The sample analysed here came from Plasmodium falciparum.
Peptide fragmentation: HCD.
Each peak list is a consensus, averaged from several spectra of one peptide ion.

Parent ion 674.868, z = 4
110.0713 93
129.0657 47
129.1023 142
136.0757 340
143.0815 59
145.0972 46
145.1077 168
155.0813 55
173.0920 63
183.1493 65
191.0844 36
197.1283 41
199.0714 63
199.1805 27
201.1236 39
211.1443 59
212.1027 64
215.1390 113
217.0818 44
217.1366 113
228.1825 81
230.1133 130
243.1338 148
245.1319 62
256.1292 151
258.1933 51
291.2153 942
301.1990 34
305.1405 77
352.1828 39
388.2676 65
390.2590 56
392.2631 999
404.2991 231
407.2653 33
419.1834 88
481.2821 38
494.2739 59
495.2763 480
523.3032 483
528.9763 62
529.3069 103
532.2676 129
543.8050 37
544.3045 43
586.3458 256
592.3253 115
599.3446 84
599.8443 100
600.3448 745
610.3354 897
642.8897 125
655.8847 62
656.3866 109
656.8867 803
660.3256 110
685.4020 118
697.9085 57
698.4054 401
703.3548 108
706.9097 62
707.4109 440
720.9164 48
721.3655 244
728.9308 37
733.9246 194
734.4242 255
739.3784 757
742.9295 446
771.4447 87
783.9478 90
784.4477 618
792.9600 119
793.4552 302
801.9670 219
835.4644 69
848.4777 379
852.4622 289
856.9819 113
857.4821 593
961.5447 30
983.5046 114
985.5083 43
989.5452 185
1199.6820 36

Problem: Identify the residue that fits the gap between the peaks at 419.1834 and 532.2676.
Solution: The difference is 113.0842, which corresponds to leucine or isoleucine (L/I), residue mass 113.0841.

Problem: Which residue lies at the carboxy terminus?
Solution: Lysine, written K.

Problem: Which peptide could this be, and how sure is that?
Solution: (+144.10)-C(+57.02)NLQGK(+144.10)PIITATQMLESMTK(+144.10)
Probability: 99%
Other candidates: none found

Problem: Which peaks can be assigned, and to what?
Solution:
* 145.0972 = int(TA-CO)
* 145.1077 = tag ion
* 155.0813 = int(TA-H2O)
* 173.0920 = int(TA)
* 183.1493 = int(PI-CO)
* 197.1283 = int(IT-H2O)
* 199.0714 = int(ES-H2O)
* 211.1443 = int(PI)
* 212.1027 = int(TQ-H2O)
* 215.1390 = int(IT)
* 217.0818 = int(ES)
* 217.1366 = int(ML-CO)
* 230.1133 = int(TQ)
* 243.1338 = int(LE)
* 245.1319 = int(ML)
* 291.2153 = y1
* 305.1405 = b1
* 392.2631 = y2
* 419.1834 = b2
* 495.2763 = b6++
* 523.3032 = y3
* 532.2676 = b3
* 543.8050 = b7++
* 544.3045 = b7++ isotope
* 592.3253 = y4-H2O
* 600.3448 = b8++
* 610.3354 = y4
* 656.8867 = b9++
* 660.3256 = b4
* 698.4054 = b10-H2O++
* 707.4109 = b10++
* 721.3655 = y5-H2O
* 733.9246 = b11-H2O++
* 734.4242 = b11-H2O++ isotope
* 739.3784 = y5
* 742.9295 = b11++
* 784.4477 = b12-H2O++
* 793.4552 = b12++
* 848.4777 = b13-H2O++
* 852.4622 = y6
* 857.4821 = b13++
* 961.5447 = a6
* 983.5046 = y7
* 989.5452 = b6
* 1199.6820 = b8

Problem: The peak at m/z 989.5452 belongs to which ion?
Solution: m/z 989.5452 is due to b6, that is, the first 6 residues (CNLQGK), charge 1+.

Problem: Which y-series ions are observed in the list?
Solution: y1, y2, y3, y4, y5, y6 and y7.

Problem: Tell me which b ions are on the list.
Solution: b1, b2, b3, b4, b6, b7, b8, b9, b10, b11, b12 and b13.